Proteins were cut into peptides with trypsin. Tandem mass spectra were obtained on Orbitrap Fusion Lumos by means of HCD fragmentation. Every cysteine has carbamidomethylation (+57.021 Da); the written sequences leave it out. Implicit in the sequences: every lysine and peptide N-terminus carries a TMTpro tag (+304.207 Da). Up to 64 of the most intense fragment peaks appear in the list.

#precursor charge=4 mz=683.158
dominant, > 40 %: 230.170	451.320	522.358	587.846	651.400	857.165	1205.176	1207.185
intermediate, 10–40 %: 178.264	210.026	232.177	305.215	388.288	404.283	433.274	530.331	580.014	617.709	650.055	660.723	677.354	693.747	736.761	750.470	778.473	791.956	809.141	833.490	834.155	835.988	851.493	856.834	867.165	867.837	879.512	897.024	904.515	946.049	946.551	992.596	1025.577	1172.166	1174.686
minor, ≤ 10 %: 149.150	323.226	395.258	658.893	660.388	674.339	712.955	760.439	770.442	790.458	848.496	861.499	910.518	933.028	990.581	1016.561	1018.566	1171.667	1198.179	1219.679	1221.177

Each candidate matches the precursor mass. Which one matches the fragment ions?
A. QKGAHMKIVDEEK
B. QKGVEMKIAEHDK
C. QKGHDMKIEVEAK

QKGHDMKIEVEAK, candidate C.

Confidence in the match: very strong, 99%
Fragment annotation: [(451.320, "y1"), (522.358, "y2"), (651.400, "y3"), (750.470, "y4"), (879.512, "y5"), (992.596, "y6"), (712.955, "y7++"), (778.473, "y8++"), (835.988, "y9++"), (904.515, "y10++"), (933.028, "y11++"), (433.274, "b1"), (530.331, "b4++"), (1174.686, "b5"), (587.846, "b5++"), (580.014, "b7+++"), (617.709, "b8+++"), (990.581, "b9++"), (660.723, "b9+++"), (693.747, "b10+++"), (736.761, "b11+++"), (760.439, "b12+++"), (861.499, "y5-H2O"), (305.215, "intact tag")]